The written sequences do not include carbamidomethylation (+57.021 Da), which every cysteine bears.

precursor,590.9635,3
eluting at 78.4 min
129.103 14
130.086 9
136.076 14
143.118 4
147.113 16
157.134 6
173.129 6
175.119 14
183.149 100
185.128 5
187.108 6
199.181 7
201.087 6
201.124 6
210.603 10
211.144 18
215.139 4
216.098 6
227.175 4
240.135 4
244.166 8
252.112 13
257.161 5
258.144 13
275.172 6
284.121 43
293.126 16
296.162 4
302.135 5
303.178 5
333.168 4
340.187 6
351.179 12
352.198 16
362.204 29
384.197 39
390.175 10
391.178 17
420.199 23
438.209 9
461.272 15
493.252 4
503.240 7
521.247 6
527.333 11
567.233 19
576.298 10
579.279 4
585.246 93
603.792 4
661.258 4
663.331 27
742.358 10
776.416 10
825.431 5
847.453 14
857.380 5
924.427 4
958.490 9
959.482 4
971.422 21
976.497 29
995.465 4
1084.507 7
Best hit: HNVSM(ox)PIEAISDVSQK - firm, 99%
Chemical formula: C74H123N21O27S; Theoretical neutral mass: 1769.8618 Da; Mass error: +3.9 ppm; Intensity explained: 73%; Backbone bonds with an ion: 13 of 15; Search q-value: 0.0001; Measured neutral mass: 1769.869 Da
Identified fragments: 147.113 [y1]; 275.172 [y2]; 362.204 [y3]; 461.272 [y4]; 576.298 [y5]; 663.331 [y6]; 776.416 [y7]; 847.453 [y8]; 976.497 [y9]; 252.112 [b2]; 351.179 [b3]; 438.209 [b4]; 585.246 [b5]; 293.126 [b5++]; 924.427 [b8]; 995.465 [b9]; 129.103 [y1-H2O]; 130.086 [y1-NH3]; 257.161 [y2-H2O]; 258.144 [y2-NH3]; 958.490 [y9-H2O]; 333.168 [b3-H2O]; 420.199 [b4-H2O]; 210.603 [b4-H2O++]; 521.247 [b5-CH4SO]; 567.233 [b5-H2O]; 284.121 [b5-H2O++]; 157.134 [int AI-CO]; 173.129 [int IS-CO]; 183.149 [int PI-CO]; 185.128 [int AI]; 187.108 [int VS]; 201.087 [int EA]; 201.124 [int IS]; 211.144 [int PI]; 216.098 [int SQ]; 302.135 [int SDV]; 340.187 [int PIE]

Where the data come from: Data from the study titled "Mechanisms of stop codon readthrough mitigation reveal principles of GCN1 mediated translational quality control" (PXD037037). Organisms in this study: Caenorhabditis elegans and Homo sapiens. Worm lysates were used for GFP-Trap or UV-crosslinked biotinylated-probe mRNA pull-down. Bound proteins were digested on-bead with the iST kit (trypsin) and measured label-free on a Q Exactive HF. The sample was digested using trypsin. Fragment spectra were generated by HCD and measured on Q Exactive HF.